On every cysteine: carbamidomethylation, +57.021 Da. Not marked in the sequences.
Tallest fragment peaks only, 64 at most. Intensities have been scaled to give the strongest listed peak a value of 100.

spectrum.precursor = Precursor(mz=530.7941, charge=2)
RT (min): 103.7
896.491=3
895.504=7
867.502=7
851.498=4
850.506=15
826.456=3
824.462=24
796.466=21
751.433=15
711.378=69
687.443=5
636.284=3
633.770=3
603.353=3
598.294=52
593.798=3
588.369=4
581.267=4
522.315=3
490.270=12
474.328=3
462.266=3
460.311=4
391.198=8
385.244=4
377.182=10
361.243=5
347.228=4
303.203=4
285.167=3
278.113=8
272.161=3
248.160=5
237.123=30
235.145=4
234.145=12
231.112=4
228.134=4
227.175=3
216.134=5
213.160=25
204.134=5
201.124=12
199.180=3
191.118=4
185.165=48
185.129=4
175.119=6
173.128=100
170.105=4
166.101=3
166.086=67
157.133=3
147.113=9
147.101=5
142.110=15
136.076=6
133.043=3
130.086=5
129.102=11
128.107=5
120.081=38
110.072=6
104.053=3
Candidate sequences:
  TVAIWDLSR, probability 95%
Theoretical neutral mass: 1059.5713 Da
Matched intensity: 20%
Bond coverage: 4 of 8
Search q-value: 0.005
Precursor neutral mass: 1059.574 Da
Annotation:
896.491=3 unassigned
895.504=7 unassigned
867.502=7 unassigned
851.498=4 unassigned
850.506=15 unassigned
826.456=3 unassigned
824.462=24 unassigned
796.466=21 unassigned
751.433=15 unassigned
711.378=69 unassigned
687.443=5 unassigned
636.284=3 unassigned
633.770=3 unassigned
603.353=3 unassigned
598.294=52 unassigned
593.798=3 unassigned
588.369=4 unassigned
581.267=4 unassigned
522.315=3 unassigned
490.270=12 unassigned
474.328=3 unassigned
462.266=3 unassigned
460.311=4 unassigned
391.198=8 unassigned
385.244=4 b4
377.182=10 unassigned
361.243=5 unassigned
347.228=4 unassigned
303.203=4 unassigned
285.167=3 unassigned
278.113=8 unassigned
272.161=3 b3
248.160=5 unassigned
237.123=30 y4-NH3++
235.145=4 unassigned
234.145=12 unassigned
231.112=4 unassigned
228.134=4 unassigned
227.175=3 unassigned
216.134=5 unassigned
213.160=25 unassigned
204.134=5 unassigned
201.124=12 b2
199.180=3 unassigned
191.118=4 unassigned
185.165=48 unassigned
185.129=4 unassigned
175.119=6 y1
173.128=100 a2
170.105=4 unassigned
166.101=3 unassigned
166.086=67 unassigned
157.133=3 unassigned
147.113=9 unassigned
147.101=5 unassigned
142.110=15 unassigned
136.076=6 unassigned
133.043=3 unassigned
130.086=5 unassigned
129.102=11 unassigned
128.107=5 unassigned
120.081=38 unassigned
110.072=6 unassigned
104.053=3 unassigned

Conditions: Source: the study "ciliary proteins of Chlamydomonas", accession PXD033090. Source species: Chlamydomonas reinhardtii. Recorded for this sample: strain: 21gr (CC-1690, mt+); genotype: wild type; material: cilia. Proteolysis: trypsin. Which instrument and fragmentation? Q Exactive HF and HCD.